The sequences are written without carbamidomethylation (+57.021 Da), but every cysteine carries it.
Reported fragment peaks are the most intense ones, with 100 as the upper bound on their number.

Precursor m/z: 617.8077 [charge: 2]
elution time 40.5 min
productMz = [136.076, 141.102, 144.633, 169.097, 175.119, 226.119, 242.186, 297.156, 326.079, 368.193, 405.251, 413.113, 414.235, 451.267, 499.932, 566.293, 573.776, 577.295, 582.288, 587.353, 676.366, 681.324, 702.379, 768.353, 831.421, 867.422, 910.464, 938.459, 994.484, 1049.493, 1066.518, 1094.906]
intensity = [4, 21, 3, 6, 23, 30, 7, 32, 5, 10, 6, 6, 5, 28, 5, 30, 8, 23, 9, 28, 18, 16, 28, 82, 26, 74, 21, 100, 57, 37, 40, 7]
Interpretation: APQAVSDDYIR 0.99
Calculated mass: 1233.5990 Da
Precursor error: +1.5 ppm
Bond coverage: 9 of 10
Taxon: Mus musculus
Annotation: y8 at 938.459, y6 at 768.353, y7 at 867.422, y9 at 1066.518, y9-NH3 at 1049.493, b3 at 297.156, internal PQ at 226.119, y4 at 566.293, y3 at 451.267, y1 at 175.119, a2 at 141.102, y5 at 681.324, b4 at 368.193, y10++ at 582.288, y10-NH3++ at 573.776, b2 at 169.097, Y immonium at 136.076

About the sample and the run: The sample analysed here came from Mus musculus. Experimental condition: material: soleus muscle fiber sarcoplasm, laser-microdissected; extract: tryptic digest. Digestion was done with trypsin. Tandem mass spectra were obtained on Q Exactive.